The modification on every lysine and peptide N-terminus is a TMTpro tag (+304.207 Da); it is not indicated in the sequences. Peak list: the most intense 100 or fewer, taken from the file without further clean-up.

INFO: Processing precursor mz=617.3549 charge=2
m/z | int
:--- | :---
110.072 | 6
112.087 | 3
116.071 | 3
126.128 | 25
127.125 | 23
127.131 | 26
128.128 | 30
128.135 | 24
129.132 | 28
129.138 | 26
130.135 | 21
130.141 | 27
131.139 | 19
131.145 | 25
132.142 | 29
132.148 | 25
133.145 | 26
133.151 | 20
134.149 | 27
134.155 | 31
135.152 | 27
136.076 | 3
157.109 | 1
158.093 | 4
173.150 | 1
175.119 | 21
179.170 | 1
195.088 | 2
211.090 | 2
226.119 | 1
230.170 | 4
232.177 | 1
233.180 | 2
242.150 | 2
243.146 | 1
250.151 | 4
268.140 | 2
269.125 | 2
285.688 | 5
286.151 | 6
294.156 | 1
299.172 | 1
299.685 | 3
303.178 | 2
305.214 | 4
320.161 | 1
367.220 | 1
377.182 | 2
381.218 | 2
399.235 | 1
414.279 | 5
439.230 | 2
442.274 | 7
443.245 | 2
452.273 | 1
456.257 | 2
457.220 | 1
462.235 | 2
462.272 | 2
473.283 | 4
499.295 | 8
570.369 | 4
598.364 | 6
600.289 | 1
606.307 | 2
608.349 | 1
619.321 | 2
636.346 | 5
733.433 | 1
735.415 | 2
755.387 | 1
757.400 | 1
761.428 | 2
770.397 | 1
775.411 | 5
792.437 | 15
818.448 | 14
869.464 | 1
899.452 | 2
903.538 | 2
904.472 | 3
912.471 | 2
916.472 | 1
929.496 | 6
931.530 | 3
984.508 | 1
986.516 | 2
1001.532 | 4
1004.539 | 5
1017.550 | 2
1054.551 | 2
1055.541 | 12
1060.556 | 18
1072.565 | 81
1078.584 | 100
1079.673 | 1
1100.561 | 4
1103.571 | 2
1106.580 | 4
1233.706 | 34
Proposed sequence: HGVYGLQR (99%)
PTMs: only the fixed ones; Formula: C49[13C]7H89N15[15N]2O14; Calculated monoisotopic mass: 1232.6950 Da; Mass error: +0.2 ppm; Intensity explained: 67%
Fragment ions:
mz,ion
175.119,y1
303.178,y2
473.283,y4
636.346,y5
735.415,y6
792.437,y7
442.274,b1
499.295,b2
598.364,b3
761.428,b4
381.218,b4++
818.448,b5
931.530,b6
157.109,y1-H2O
158.093,y1-NH3
286.151,y2-NH3
399.235,y3-NH3
456.257,y4-NH3
619.321,y5-NH3
775.411,y7-NH3
414.279,a1
570.369,a3
733.433,a4
903.538,a6
608.349,p-H2O++
1233.706,p
299.172,internal GLQ
320.161,internal GVY
377.182,internal GVYG
462.235,internal YGLQ
110.072,Imm-H
112.087,Imm-R-NH3
136.076,Imm-Y
305.214,whole tag
126.128,reporter ion
127.125,reporter ion
127.131,reporter ion
128.128,reporter ion
128.135,reporter ion
129.132,reporter ion
129.138,reporter ion
130.135,reporter ion
130.141,reporter ion
131.139,reporter ion
131.145,reporter ion
132.142,reporter ion
132.148,reporter ion
133.145,reporter ion
133.151,reporter ion
134.149,reporter ion
134.155,reporter ion
135.152,reporter ion

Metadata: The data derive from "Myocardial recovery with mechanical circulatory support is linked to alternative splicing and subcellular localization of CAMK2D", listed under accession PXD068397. Sample species: Homo sapiens. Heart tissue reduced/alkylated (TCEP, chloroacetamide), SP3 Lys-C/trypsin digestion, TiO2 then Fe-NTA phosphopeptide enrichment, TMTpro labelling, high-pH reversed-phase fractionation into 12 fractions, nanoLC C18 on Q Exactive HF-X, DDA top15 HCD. Proteins were cut into peptides with trypsin. Spectrometer: Q Exactive HF-X. Fragments with a clear isotope pattern were recalculated as singly charged ions.